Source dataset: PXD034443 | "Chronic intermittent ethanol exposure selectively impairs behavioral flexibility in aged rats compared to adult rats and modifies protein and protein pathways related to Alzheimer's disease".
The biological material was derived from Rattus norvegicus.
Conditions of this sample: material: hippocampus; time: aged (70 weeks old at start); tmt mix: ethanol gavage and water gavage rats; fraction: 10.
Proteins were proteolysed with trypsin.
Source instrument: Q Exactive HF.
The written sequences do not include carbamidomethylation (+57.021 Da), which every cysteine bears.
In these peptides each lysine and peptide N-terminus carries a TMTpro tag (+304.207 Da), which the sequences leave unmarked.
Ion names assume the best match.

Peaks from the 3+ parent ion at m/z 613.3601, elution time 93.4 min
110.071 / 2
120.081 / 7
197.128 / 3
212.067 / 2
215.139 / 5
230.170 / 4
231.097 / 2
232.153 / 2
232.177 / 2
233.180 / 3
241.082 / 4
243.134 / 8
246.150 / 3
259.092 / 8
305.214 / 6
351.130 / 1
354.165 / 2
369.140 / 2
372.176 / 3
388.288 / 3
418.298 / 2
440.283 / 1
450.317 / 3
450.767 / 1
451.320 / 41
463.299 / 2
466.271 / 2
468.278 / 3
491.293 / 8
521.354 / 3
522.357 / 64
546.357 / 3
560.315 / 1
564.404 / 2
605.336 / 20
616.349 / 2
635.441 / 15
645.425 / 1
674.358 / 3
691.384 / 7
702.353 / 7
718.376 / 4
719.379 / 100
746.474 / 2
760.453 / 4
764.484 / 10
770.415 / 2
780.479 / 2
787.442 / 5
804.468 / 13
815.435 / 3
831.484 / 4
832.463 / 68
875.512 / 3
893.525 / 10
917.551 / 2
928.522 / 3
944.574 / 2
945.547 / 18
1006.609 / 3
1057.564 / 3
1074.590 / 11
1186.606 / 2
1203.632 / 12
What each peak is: 451.320 is y1; 522.357 is y2; 635.441 is y3; 764.484 is y4; 893.525 is y5; 1006.609 is y6; 491.293 is b1; 605.336 is b2; 719.379 is b3; 832.463 is b4; 945.547 is b5; 1074.590 is b6; 1203.632 is b7; 746.474 is y4-H2O; 875.512 is y5-H2O; 702.353 is b3-NH3; 815.435 is b4-NH3; 928.522 is b5-NH3; 1057.564 is b6-NH3; 1186.606 is b7-NH3; 463.299 is a1; 691.384 is a3; 804.468 is a4; 917.551 is a5; 215.139 is internal LE-CO; 231.097 is internal EE-CO; 241.082 is internal EE-H2O; 243.134 is internal LE; 259.092 is internal EE; 354.165 is internal LEE-H2O; 372.176 is internal LEE; 305.214 is cleaved tag
Peptide candidates:
1. WNNLLEEIAK [near certain, 99%]
Mods: only the fixed ones | Chemical formula: C72[13C]14H138N16[15N]4O23 | Matched intensity: 85% | Cleavages seen: 9 of 9 | Stretches of unproven order: none